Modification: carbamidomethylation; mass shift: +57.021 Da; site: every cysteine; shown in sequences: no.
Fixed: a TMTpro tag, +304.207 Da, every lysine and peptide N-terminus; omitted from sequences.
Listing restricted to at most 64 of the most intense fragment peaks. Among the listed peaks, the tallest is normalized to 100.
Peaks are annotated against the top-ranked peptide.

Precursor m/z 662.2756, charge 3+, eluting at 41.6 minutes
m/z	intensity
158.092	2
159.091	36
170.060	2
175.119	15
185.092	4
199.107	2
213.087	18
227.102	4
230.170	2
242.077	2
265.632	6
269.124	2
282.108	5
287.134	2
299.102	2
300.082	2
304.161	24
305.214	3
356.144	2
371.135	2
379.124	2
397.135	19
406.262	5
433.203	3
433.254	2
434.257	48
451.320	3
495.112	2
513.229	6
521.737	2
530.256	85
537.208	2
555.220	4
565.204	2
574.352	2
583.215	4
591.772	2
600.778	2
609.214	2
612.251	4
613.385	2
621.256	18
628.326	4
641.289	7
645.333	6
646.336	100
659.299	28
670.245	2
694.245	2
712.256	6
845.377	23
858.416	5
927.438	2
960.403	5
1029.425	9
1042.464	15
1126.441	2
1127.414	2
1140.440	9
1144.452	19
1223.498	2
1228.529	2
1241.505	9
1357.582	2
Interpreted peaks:
mz,ion
158.092,y1-NH3
159.091,immonium W
175.119,y1
185.092,int PD-CO
199.107,int EP-CO
213.087,int PD
227.102,int EP
265.632,y4++
287.134,y2-NH3
304.161,y2
305.214,tag ion
356.144,int EPE
406.262,a1
433.203,y3
434.257,b1
495.112,int DPDS[+79.9663]
513.229,y4-NH3
530.256,y4
621.256,y10-H3PO4++
628.326,b3-H2O
641.289,y5-H2O
646.336,b3
659.299,y5
670.245,y10++
845.377,y6
858.416,b5
927.438,b6-H3PO4
960.403,y7
1029.425,y8-H3PO4
1042.464,b7-H3PO4
1140.440,b7
1144.452,y9-H3PO4
1241.505,y10-H3PO4
1357.582,b9-H3PO4
Peptide candidates:
#1 EPDPDS[+79.9663]DWEPEER | 99%
PTMs: phosphorylation on S6; Calculated mass: 1983.8060 Da; Precursor error: -0.5 ppm; Explained intensity: 85%; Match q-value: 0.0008; Protein: Neugrin (NGRN, Q9NPE2)

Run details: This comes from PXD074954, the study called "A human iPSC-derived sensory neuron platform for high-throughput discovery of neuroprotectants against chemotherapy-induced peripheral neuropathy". The sample derives from Homo sapiens. Digestion: trypsin. Acquisition details: instrument Orbitrap Ascend, fragmentation HCD.